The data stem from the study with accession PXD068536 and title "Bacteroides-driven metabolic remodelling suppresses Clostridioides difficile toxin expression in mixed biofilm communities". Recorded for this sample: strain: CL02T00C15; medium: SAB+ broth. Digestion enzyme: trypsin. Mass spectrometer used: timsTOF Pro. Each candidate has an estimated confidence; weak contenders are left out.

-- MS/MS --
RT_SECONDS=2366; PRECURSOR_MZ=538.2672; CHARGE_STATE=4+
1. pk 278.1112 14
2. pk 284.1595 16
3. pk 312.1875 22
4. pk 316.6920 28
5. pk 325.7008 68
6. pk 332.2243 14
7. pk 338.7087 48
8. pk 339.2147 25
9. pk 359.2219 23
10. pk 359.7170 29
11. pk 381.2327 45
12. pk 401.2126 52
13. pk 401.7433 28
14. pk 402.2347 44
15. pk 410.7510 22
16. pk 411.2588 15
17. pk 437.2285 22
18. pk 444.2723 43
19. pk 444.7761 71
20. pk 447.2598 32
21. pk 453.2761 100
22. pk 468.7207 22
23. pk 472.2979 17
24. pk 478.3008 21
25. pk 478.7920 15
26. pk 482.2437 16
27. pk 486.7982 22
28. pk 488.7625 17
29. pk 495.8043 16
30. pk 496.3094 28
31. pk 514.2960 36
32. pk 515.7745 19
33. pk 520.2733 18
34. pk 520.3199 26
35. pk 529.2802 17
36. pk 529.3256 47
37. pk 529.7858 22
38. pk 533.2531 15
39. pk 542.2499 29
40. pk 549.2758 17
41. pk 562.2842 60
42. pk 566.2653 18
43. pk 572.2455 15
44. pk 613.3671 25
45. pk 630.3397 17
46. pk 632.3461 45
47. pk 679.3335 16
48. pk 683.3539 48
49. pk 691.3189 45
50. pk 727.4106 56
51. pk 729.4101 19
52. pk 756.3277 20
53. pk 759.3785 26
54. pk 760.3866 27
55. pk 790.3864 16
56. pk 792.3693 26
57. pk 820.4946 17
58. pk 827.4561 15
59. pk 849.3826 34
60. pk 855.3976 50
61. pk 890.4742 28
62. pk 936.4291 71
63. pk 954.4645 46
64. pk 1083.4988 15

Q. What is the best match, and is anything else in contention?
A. DGVYHPSVVIFSGTEDN(deam)GKK (95%)

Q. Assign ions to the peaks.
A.
284.1595 → int PSV
332.2243 → y3
447.2598 → y4
468.7207 → y9^2
496.3094 → int PSVVI
533.2531 → y10-H2O^2
542.2499 → y10^2
562.2842 → y5
572.2455 → b5
691.3189 → y6
756.3277 → b7
792.3693 → y7
849.3826 → y8
855.3976 → b8
936.4291 → y9
954.4645 → b9
1083.4988 → y10

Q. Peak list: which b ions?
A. b5, b7, b8 and b9.

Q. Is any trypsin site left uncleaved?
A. It contains 1, located after K19.

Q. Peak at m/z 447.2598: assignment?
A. The peak at m/z 447.2598 is assigned to y4, which represents the last 4 residues (NGKK), charge 1+.

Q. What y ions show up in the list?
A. y3, y4, y5, y6, y7, y8, y9 and y10.